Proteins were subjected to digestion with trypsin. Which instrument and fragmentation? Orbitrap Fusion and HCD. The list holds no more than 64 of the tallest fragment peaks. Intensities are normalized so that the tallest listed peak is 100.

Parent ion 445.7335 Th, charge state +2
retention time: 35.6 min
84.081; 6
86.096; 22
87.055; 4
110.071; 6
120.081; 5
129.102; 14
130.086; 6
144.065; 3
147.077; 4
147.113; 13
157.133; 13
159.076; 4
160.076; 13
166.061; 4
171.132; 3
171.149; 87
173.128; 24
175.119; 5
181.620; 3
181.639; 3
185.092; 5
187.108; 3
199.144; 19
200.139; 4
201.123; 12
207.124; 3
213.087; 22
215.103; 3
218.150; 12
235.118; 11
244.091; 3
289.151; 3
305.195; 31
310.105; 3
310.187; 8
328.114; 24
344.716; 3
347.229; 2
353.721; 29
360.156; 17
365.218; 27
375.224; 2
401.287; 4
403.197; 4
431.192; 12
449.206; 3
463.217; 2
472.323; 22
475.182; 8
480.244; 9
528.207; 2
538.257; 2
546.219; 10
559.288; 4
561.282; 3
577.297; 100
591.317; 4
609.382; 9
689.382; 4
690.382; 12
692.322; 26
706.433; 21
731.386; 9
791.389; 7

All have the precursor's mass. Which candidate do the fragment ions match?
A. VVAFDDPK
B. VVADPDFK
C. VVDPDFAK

The answer is C.

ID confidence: 0.99
Peak identities:
147.113 y(1)
218.150 y(2)
365.218 y(3)
480.244 y(4)
577.297 y(5)
289.151 y(5)^2
692.322 y(6)
791.389 y(7)
199.144 b(2)
129.102 y(1)-18
130.086 y(1)-17
200.139 y(2)-18
201.123 y(2)-17
463.217 y(4)-17
559.288 y(5)-18
171.149 a(2)
185.092 internal DP-28
187.108 internal VD-28
213.087 internal DP
215.103 internal VD
328.114 internal DPD
360.156 internal PDF
431.192 internal PDFA
475.182 internal DPDF
84.081 K-17 immonium
120.081 F immonium